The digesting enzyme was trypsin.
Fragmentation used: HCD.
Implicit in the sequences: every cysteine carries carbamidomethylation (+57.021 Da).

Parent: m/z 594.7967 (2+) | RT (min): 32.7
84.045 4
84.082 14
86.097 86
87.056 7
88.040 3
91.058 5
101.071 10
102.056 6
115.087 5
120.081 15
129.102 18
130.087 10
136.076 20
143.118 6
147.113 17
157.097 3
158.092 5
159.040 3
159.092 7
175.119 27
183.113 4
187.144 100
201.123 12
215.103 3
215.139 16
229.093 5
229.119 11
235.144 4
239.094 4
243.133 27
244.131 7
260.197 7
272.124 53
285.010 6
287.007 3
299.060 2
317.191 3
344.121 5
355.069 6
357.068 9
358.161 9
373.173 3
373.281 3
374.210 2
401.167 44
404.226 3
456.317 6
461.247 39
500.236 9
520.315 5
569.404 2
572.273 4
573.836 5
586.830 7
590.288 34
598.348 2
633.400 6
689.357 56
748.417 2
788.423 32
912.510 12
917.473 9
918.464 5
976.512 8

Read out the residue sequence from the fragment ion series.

The precursor has m/z 594.7967 and charge 2+, which gives a neutral mass of 1187.579 Da.

The y ions, taken from the C-terminus, build up from water plus a proton (19.018):
y1 175.119: +156.101 = R
y3 317.191: +142.072 = a mass that would fit A + A
y4 404.226: +87.035 = S
y5 461.247: +57.021 = G
y6 590.288: +129.041 = E
y7 689.357: +99.069 = V
y8 788.423: +99.066 = V
y9 917.473: +129.050 = E
How far from the last y ion to MH+? 271.11 = perhaps D + R (order unknown)

b ladder (N-terminus first), start = proton (1.007):
b1 159.040: +158.033 = D with the terminal +43.01
b2 272.124: +113.084 = L/I
b3 401.167: +129.043 = E
b4 500.236: +99.069 = V

Partial sequence: [Carbamyl]-DLEVVEGS[142.072]R. I and L are not distinguished.

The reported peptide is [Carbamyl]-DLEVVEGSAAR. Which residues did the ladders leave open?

The gap of 142.072 is AA, calculated 142.074.
Its calculated mass is 1187.578 Da, and the precursor gives 1187.579.

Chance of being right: 99%
Ions assigned: 175.119 y1 +R | 317.191 y3 +AA | 404.226 y4 +S | 461.247 y5 +G | 590.288 y6 +E | 689.357 y7 +V | 788.423 y8 +V | 917.473 y9 +E | 159.040 b1 +[Carbamyl]-D | 272.124 b2 +L | 401.167 b3 +E | 500.236 b4 +V | 158.092 y1-NH3 | 572.273 y6-H2O | 244.131 a2 | 373.173 a3 | 201.123 int. EV-CO | 215.139 int. LE-CO | 229.119 int. EV | 243.133 int. LE | 84.045 imm E-H2O | 86.097 imm L/I | 88.040 imm D | 102.056 imm E